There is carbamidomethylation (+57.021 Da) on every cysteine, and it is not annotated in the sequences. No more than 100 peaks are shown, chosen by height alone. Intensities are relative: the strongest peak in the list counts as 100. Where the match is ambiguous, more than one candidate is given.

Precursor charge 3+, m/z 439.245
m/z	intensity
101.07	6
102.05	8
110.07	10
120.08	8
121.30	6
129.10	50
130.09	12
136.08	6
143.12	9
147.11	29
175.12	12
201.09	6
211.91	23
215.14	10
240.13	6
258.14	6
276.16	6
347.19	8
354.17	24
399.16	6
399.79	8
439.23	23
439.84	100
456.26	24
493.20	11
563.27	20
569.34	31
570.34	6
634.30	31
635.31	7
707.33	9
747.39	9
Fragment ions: 101.07: Imm-Q, 102.05: Imm-E, 120.08: b2-H2O++, 129.10: y1-H2O, 130.09: y1-NH3, 147.11: y1, 201.09: internal EA, 240.13: b2-NH3, 258.14: y2-H2O, 276.16: y2, 347.19: y3, 456.26: b4, 563.27: y5, 569.34: b5, 570.34: b5 isotope, 634.30: y6, 635.31: y6 isotope, 747.39: y7
Likeliest peptide: KQAQILASEAEK
Match probability: 99%
PTMs: none
Elemental formula: C56H98N16O20
Share of listed intensity explained: 52%
Bonds covered: 7 of 11
Species: Homo sapiens

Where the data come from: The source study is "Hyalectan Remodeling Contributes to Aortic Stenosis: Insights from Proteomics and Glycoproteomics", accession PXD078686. Taxon: Homo sapiens. Proteolysis was carried out with trypsin. Fragmentation was carried out by HCD, with Q Exactive HF as the instrument.